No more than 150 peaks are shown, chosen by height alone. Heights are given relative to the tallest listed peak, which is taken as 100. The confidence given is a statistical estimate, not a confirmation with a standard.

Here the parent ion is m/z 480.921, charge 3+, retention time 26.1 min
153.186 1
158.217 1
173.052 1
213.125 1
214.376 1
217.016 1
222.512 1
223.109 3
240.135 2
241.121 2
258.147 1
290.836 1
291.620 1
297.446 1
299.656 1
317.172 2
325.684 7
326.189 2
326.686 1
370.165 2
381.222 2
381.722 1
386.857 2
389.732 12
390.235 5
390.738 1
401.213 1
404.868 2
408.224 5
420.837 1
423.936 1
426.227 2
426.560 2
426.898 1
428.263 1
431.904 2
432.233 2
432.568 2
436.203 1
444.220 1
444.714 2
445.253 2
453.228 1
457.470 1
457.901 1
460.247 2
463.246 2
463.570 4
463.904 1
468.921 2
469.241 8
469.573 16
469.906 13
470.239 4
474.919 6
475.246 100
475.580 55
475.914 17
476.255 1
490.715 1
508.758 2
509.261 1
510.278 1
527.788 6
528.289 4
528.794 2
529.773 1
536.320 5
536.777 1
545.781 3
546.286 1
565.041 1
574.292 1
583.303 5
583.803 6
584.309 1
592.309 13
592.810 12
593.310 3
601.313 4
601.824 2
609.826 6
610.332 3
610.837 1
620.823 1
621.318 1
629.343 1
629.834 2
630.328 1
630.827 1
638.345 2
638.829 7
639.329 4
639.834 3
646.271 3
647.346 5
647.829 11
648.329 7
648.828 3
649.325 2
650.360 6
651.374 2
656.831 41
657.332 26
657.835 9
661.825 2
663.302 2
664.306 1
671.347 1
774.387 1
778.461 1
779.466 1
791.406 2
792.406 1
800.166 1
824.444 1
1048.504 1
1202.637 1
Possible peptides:
- KEEFEKNKGKGF, probability 99%
Modifications: none
Elemental formula: C65H101N17O20
Calculated monoisotopic mass: 1439.7409 Da
Backbone bonds with an ion: 10 of 11
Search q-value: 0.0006
From protein: LIM and SH3 domain protein 1 (LASP1, Q14847)
Position in protein: 87-98
Measured neutral mass: 1439.741 Da
Fragment annotation:
475.246: precursor-NH3+++
475.580: precursor-NH3+++ M+1
656.831: y11++
657.332: y11++ M+1
475.914: precursor-NH3+++ M+2
592.309: y10++
389.732: y7++
592.810: y10++ M+1
647.829: y11-H2O++
657.835: y11++ M+2
325.684: y6++
648.329: y11-H2O++ M+1
527.788: y9++
609.826: b10++
474.919: precursor-H2O+++
650.360: y6+
583.803: y10-NH3++
408.224: y4+
536.320: y5+
390.235: y7++ M+1
583.303: y10-H2O++
528.289: y9++ M+1
601.313: b10-NH3++
610.332: b10++ M+1
545.781: b9++
646.271: b5-NH3+
648.828: y11-H2O++ M+2
593.310: y10++ M+2
223.109: y2+
638.345: b11++
629.834: b11-NH3++
663.302: b5+
381.222: y7-NH3++
791.406: b6+
326.189: y6++ M+1
528.794: y9++ M+2
508.758: b8-NH3++
240.135: b2-H2O+
241.121: b2-NH3+
444.714: b7-NH3++
370.165: b3-NH3+
649.325: y11-H2O++ M+3
317.172: y6-NH3++
445.253: y8-H2O++
792.406: b6+ M+1
778.461: y7+
664.306: b5+ M+1
444.220: b7-H2O++
629.343: b11-H2O++
453.228: b7++
546.286: b9++ M+1
536.777: b9-H2O++
381.722: y7-NH3++ M+1
584.309: y10-NH3++ M+1
779.466: y7+ M+1
509.261: b8-NH3++ M+1
390.738: y7++ M+2
610.837: b10++ M+2
258.147: b2+
428.263: internal KNKG

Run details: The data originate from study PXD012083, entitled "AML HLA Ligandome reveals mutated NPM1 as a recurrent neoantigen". The sample was sourced from Homo sapiens. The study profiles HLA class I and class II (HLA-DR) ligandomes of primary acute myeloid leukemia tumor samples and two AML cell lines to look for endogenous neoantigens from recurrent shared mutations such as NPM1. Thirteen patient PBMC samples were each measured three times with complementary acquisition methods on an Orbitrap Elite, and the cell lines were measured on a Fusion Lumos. Sample details: material: peripheral blood mononuclear cells; clinical group: acute myeloid leukemia; extract: HLA-bound peptides (immunoprecipitation). Sample preparation did not include digestion with a protease. The method of fragmentation was CID.